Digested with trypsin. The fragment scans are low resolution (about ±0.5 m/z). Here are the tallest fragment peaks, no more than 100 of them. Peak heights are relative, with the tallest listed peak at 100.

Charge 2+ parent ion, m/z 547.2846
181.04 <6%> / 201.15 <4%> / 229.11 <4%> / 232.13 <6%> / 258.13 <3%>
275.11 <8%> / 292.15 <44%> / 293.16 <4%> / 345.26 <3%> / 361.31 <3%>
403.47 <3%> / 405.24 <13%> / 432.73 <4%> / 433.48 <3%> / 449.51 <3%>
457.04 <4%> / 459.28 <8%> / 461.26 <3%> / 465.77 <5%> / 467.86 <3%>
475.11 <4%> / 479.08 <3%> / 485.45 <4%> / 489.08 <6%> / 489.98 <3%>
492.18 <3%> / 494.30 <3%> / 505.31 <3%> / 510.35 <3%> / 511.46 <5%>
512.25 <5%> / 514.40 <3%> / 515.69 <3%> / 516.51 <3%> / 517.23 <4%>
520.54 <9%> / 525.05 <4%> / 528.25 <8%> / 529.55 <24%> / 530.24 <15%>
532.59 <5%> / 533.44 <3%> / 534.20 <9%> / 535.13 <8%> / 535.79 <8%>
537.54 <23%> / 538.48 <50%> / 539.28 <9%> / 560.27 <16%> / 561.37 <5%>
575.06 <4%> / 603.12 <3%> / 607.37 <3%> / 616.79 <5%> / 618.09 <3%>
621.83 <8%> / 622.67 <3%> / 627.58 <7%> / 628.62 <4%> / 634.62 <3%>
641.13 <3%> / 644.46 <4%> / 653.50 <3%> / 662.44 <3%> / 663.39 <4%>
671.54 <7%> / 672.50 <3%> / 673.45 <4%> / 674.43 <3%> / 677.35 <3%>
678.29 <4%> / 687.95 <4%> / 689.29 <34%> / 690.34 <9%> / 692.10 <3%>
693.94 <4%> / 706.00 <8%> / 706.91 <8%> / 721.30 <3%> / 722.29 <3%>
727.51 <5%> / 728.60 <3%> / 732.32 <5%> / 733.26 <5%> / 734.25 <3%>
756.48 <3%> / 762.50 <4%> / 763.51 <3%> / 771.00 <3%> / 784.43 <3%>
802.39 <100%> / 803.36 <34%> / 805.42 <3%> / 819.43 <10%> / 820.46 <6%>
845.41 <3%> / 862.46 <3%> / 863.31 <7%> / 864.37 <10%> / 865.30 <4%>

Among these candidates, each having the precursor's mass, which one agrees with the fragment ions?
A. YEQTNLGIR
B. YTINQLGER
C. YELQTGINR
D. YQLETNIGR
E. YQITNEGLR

Candidate D, YQLETNIGR. Matched ions (b and y): 4 for A, 4 for B, 8 for C, 11 for D and 6 for E.

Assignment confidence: 99%
Identified fragments:
- y2, 232.13
- y4, 459.28
- y5, 560.27
- y6, 689.29
- y7, 802.39
- b2, 292.15
- b3, 405.24
- b4, 534.20
- b7, 862.46
- y7-H2O, 784.43
- b2-NH3, 275.11
- b4-NH3, 517.23
- b6-NH3, 732.32
- b7-NH3, 845.41
- p-H2O++, 538.48
- y5 isotope, 561.37
- y6 isotope, 690.34
- y7 isotope, 803.36